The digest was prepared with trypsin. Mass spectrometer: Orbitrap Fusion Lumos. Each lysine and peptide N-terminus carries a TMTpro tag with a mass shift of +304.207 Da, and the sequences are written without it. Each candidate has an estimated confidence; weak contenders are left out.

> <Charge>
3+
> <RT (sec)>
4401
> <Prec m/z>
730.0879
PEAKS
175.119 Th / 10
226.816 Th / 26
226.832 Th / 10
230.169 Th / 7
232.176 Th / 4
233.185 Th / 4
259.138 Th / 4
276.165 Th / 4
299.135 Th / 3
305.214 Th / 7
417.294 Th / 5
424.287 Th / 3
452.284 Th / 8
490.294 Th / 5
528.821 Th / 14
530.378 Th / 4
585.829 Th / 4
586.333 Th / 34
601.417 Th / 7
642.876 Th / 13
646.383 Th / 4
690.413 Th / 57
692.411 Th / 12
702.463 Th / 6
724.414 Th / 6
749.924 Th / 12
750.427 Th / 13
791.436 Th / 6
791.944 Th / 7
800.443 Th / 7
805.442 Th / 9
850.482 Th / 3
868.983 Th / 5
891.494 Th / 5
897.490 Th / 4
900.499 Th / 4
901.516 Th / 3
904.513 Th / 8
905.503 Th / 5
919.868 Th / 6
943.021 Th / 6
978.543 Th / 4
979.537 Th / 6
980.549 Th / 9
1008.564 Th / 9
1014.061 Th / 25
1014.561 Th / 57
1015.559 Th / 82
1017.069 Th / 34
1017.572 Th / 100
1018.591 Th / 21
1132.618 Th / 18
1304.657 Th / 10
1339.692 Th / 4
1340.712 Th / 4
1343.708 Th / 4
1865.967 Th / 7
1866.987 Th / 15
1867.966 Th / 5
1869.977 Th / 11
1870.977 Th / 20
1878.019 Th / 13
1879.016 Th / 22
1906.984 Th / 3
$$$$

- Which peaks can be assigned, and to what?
  175.119 (y(1)), 259.138 (y(2)-NH3), 276.165 (y(2)), 305.214 (cleaved tag), 424.287 (a(1)), 452.284 (b(1)), 490.294 (y(4)), 528.821 (b(4)^2), 586.333 (b(5)^2), 642.876 (b(6)^2), 690.413 (y(6)), 692.411 (b(7)^2), 724.414 (p-NH3^3), 749.924 (b(8)^2), 750.427 (b(8)^2 iso1), 791.436 (b(9)-H2O^2), 791.944 (b(9)-NH3^2), 800.443 (b(9)^2), 805.442 (y(7)), 868.983 (y(13)^2), 891.494 (b(11)-H2O^2), 900.499 (b(11)^2), 904.513 (y(8)), 1132.618 (y(10)), 1304.657 (y(12))

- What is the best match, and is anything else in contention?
  FKGDDIVDTVTLTR (99%)

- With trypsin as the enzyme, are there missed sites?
  1 found, after K2.